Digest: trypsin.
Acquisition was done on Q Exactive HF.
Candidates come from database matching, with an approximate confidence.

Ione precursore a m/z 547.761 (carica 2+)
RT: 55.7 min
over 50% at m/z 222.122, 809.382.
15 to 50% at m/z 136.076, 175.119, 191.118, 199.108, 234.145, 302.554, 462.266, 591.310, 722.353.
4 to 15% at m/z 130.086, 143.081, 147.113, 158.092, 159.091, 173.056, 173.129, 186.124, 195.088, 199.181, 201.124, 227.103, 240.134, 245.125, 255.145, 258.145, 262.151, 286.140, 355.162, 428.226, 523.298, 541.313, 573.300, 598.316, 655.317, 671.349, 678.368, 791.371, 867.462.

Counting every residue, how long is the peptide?
Length: 10 residues.

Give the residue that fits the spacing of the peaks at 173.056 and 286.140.
The interval measures 113.084 and matches leucine or isoleucine (L/I), residue mass 113.084.

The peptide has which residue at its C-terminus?
Arginine, i.e. R.

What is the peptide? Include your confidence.
  DGLSMESISR [high, 99%]

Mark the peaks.
y(1) (175.119), y(2) (262.151), y(4) (462.266), y(5) (591.310), y(6) (722.353), y(7) (809.382), b(2) (173.056), b(3) (286.140), y(1)-NH3 (158.092), y(2)-NH3 (245.125), y(5)-H2O (573.300), y(7)-H2O (791.371), b(4)-H2O (355.162), a(3) (258.145), internal LS-CO (173.129), internal LS (201.124)

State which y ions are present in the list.
y1, y2, y4, y5, y6 and y7.

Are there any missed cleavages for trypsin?
None.